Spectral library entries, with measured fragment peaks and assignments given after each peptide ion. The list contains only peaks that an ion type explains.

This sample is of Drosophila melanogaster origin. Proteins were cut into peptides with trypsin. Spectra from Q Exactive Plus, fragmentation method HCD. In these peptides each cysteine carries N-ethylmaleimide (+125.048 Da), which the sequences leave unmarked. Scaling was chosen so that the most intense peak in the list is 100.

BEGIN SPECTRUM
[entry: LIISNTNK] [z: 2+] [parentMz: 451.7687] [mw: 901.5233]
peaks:
	74.061	3 imm T
	84.081	9 imm K-NH3
	86.097	100 imm L/I
	87.056	3 imm N
	129.102	13 y1-H2O
	130.087	2 y1-NH3
	147.113	7 y1
	173.129	3 int IS-CO
	183.113	1 int IS-H2O
	199.181	88 a2
	201.123	3 int IS
	202.082	1 int SN
	216.098	2 int NT
	227.176	34 b2
	261.156	5 y2
	315.166	1 int ISN
	338.685	2 y6 2+
	362.204	3 y3
	476.247	5 y4
	545.266	1 y5-H2O
	546.251	1 y5-NH3
	563.279	21 y5
	658.352	3 y6-H2O
	659.339	2 y6-NH3
	676.363	63 y6
	789.447	6 y7
END SPECTRUM
Confidence: near certain

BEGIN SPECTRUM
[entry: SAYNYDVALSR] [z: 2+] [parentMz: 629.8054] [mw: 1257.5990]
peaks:
	87.056	5 imm N
	131.082	19 a2
	136.076	100 imm Y
	159.077	18 b2
	173.129	7 int LS-CO
	175.119	14 y1
	185.129	23 int AL
	201.123	5 int LS
	250.119	7 int YN-CO
	262.151	11 y2
	278.114	26 int YN
	322.140	7 b3
	375.236	7 y3
	419.156	5 b4-NH3
	436.183	5 b4
	446.273	26 y4
	542.260	4 y9-NH3 2+
	545.341	22 y5
	550.774	3 y9 2+
	599.249	4 b5
	660.368	41 y6
	697.247	3 b6-NH3
	823.432	37 y7
	920.448	5 y8-NH3
	937.474	47 y8
	1083.510	6 y9-NH3
	1100.538	14 y9
END SPECTRUM
Confidence: near certain

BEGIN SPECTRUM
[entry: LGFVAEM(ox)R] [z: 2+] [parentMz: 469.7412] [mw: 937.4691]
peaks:
	72.082	20 imm V
	84.045	8 imm E-H2O
	86.097	100 imm L/I
	102.055	7 imm E
	104.053	3 imm M
	120.081	76 imm F
	143.118	6 a2
	171.113	11 b2
	173.092	3 int AE-CO
	175.119	12 y1
	177.102	3 int GF-CO
	201.087	3 int AE
	205.097	3 int GF
	219.149	17 int FV-CO
	247.144	7 int FV
	318.181	14 b3
	322.154	4 y2
	384.689	4 y6 2+
	451.197	5 y3
	458.236	12 y4-CH4SO
	522.234	35 y4
	557.305	9 y5-CH4SO
	621.303	17 y5
	704.370	5 y6-CH4SO
	761.393	9 y7-CH4SO
	768.371	6 y6
	825.392	12 y7
END SPECTRUM
Confidence: near certain